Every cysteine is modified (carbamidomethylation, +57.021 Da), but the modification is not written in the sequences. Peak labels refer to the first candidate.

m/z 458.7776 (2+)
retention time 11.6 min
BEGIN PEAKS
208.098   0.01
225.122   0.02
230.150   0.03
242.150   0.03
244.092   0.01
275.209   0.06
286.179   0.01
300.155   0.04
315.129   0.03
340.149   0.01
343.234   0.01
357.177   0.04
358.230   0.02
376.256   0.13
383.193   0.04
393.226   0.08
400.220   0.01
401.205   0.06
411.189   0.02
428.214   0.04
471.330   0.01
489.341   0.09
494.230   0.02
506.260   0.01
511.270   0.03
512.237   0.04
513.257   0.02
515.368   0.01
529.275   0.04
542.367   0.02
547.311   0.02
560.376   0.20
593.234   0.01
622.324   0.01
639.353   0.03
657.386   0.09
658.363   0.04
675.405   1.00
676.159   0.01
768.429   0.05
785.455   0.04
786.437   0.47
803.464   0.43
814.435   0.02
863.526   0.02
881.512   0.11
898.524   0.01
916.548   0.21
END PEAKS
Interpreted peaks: y2 +KK at 275.209, y3 +T at 376.256, y4 +L at 489.341, y5 +A at 560.376, y6 +D at 675.405, y7 +Q at 803.464, b2 +LQ at 242.150, b3 +D at 357.177, b4 +A at 428.214, y4-H2O at 471.330, y5-H2O at 542.367, y7-H2O at 785.455, y7-NH3 at 786.437, y7-H2O^2 at 393.226, b2-NH3 at 225.122, b3-NH3 at 340.149, b4-NH3 at 411.189, a4 at 400.220, prec at 916.548, int. TK at 230.150, int. QD at 244.092, int. ALT at 286.179, int. DAL at 300.155, int. QDA at 315.129, int. LTK at 343.234, int. DALT at 401.205
Best candidate: LQDALTKK
Match confidence: very strong
Not ruled out: none in contention
Modifications: none | Formula: C40H73N11O13 | Precursor error: +1.9 ppm | Cleavages seen: 6 of 7 | Precursor neutral mass: 915.541 Da | Order not fixed by the main ion series: none

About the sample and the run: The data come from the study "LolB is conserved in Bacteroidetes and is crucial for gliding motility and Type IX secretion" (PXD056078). Taxon: Flavobacterium johnsoniae. The peptides come from proteins digested with trypsin. The mass spectrometer was timsTOF Pro.